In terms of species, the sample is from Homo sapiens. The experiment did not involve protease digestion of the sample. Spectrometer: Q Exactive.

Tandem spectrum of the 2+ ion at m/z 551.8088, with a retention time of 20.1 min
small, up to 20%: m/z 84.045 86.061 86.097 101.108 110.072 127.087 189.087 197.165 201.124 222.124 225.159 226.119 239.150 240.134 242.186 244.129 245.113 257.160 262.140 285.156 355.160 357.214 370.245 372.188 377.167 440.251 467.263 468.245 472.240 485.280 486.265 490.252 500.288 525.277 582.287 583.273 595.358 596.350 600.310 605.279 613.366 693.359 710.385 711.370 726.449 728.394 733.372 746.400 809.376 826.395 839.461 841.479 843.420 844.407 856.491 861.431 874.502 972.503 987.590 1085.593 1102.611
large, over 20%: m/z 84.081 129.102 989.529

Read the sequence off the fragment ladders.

A precursor at m/z 551.8088 with charge 2+ means a neutral mass of 1101.603 Da.

We read the y series from the C-terminus, starting from water plus a proton (19.018):
y2 262.140: +243.122 = possibly D + K, or R + S (order not shown)
y3 377.167: +115.027 = D
y4 490.252: +113.085 = L/I
y5 605.279: +115.027 = D
y6 733.372: +128.093 = K
y7 861.431: +128.059 = Q
y8 989.529: +128.098 = K
Spacing between the final y ion and MH+: 113.08 = L/I

b fragments, read from the N-terminus, starting with one proton (1.007):
b2 242.186: +241.179 = possibly K + L/I (order not shown)
b3 370.245: +128.059 = Q
b5 613.366: +243.121 = possibly D + K, or R + S (order not shown)
b6 726.449: +113.083 = L/I
b7 841.479: +115.030 = D
How far from the last b ion to MH+ minus water? 243.12 = possibly D + K, or G + W, or R + S (order not shown)

So far the sequence reads LKQKDLD<gap 243.122>, with masses in place of the unread parts. Leu and Ile weigh the same, so both are written L.

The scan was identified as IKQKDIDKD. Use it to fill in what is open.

KD weighs 243.122, for the gap of 243.122.
Its calculated mass is 1101.603 Da, and the precursor gives 1101.603.

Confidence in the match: 99%
Peak annotations: y(2) (262.14), y(3) (377.17), y(4) (490.25), y(5) (605.28), y(6) (733.37), y(7) (861.43), y(8) (989.53), b(2) (242.19), b(3) (370.25), b(5) (613.37), b(6) (726.45), b(7) (841.48), y(2)-H2O (244.13), y(2)-NH3 (245.11), y(4)-H2O (472.24), y(7)-H2O (843.42), y(7)-NH3 (844.41), y(8)-NH3 (972.50), y(8)-H2O 2+ (486.27), b(2)-NH3 (225.16), b(5)-H2O (595.36), prec (1102.61), KDI internal (357.21), QKD internal (372.19), Q-NH3 immonium (84.05), K-NH3 immonium (84.08), L/I immonium (86.10), K immonium (101.11)